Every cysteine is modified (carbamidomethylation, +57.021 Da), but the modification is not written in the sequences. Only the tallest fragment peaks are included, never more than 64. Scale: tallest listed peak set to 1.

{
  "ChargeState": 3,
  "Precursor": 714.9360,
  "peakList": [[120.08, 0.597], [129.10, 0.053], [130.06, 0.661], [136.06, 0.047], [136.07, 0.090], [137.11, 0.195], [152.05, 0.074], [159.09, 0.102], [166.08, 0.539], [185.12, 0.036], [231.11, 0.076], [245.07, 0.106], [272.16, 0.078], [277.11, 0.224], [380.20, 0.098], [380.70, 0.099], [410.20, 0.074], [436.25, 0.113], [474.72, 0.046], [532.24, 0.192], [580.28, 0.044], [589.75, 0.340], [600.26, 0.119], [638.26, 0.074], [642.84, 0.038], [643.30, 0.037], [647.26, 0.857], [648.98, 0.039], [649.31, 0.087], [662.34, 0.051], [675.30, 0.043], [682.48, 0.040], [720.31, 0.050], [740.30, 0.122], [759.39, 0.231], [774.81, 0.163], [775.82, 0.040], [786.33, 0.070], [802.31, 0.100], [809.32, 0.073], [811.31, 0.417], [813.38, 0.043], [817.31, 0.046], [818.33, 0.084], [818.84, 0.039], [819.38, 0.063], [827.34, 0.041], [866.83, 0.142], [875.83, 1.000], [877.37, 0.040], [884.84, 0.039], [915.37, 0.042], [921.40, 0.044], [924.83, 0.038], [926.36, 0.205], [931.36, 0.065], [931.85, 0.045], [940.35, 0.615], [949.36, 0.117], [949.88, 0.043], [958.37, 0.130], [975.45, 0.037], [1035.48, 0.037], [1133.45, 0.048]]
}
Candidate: YREVRDEDDDWS[Phospho]SDEF
Conf.: 85%
Not ruled out: YREVRDEDDDWSS[Phospho]DEF 10%
Same sequence; the site is what is uncertain.
Cleavages seen: 8 of 15 | Protein: DNA-directed RNA polymerase II subunit GRINL1A (POLR2M, P0CAP2) | Observed mass: 2141.786 Da | Stretches of unproven order: Y1-D6, S12-D14
What each peak is (first sequence): 875.83: b14-H3PO4²⁺, 647.26: b10²⁺, 940.35: b15-H3PO4²⁺, 120.08: imm(F), 166.08: y1, 589.75: b9²⁺, 277.11: y2-H2O, 532.24: b8²⁺, 774.81: b12-H3PO4²⁺, 740.30: b11²⁺, 245.07: internal-DE, 159.09: imm(W), 136.07: imm(Y), 818.33: b13-H3PO4²⁺, 410.20: b6²⁺, 474.72: b7²⁺, 818.84: b13-H3PO4²⁺ M+1, 924.83: b14²⁺

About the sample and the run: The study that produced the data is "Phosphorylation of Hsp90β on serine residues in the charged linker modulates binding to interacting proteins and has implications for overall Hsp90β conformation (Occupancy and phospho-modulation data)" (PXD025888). The sample originates from Homo sapiens. Instrument = Orbitrap Fusion.